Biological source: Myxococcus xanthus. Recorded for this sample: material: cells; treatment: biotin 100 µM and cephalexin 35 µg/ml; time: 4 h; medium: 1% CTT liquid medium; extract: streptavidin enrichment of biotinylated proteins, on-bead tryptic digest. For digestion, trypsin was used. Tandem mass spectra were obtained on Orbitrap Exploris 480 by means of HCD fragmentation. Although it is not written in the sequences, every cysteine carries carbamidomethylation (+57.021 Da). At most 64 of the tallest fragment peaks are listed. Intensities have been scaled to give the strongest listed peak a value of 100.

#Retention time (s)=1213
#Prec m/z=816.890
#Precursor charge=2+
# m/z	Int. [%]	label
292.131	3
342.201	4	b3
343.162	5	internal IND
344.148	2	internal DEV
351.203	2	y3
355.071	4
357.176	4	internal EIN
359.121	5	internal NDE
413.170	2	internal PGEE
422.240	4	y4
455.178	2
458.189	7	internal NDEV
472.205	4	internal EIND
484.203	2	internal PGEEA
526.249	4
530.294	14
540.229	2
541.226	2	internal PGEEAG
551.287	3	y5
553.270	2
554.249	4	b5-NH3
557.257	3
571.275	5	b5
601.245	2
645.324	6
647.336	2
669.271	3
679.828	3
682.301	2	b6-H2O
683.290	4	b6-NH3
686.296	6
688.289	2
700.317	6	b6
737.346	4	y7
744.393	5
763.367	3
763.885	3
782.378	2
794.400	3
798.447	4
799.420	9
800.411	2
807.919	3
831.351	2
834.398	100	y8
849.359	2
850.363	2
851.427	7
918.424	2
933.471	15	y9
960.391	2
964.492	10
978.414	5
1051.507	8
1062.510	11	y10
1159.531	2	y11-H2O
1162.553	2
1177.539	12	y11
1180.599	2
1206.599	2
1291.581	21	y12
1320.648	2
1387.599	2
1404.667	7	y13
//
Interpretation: VEINDEVPGEEAGFK (almost certain)
PTMs: none; Elemental formula: C71H109N17O27; Observed mass: 1631.765 Da